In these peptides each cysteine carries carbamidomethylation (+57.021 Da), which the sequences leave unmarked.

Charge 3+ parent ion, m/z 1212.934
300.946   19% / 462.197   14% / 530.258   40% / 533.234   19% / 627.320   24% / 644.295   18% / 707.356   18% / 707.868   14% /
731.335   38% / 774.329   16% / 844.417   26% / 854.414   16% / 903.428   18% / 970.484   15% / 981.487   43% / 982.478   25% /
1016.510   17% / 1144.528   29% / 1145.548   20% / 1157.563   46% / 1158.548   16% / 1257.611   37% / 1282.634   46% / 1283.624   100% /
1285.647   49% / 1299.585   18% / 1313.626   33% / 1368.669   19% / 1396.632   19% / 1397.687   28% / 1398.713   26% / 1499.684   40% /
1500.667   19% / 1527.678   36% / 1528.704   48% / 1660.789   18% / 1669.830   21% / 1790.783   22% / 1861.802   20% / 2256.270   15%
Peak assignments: [(530.258, "y5"), (644.295, "y6"), (731.335, "y7"), (844.417, "y8"), (981.487, "y9"), (1144.528, "y10"), (1257.611, "y11"), (707.356, "y13(2+)"), (462.197, "b4"), (533.234, "b5"), (903.428, "b9"), (982.478, "b10-H2O")]
Top candidate: FENAAAGNKPEAVEVTFADFDGVLYHISNPNGDK (highly likely, 90%)
Modified residues: none
Elemental formula: C162H238N42O54
Theoretical neutral mass: 3635.7169 Da
Source protein: Actin-related protein 2/3 complex subunit 2 (ARPC2, O15144)
Location: 19-52
Species: Homo sapiens
Measured neutral mass: 3635.780 Da
Order taken from the database: F1-A4, A6-K9, P10-D21, G22-V23, P30-K34

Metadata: Organism: Homo sapiens. Conditions of this sample: strain: HK-2; material: cells. Peptides were generated by digestion with trypsin. Acquisition details: instrument Q Exactive, fragmentation HCD.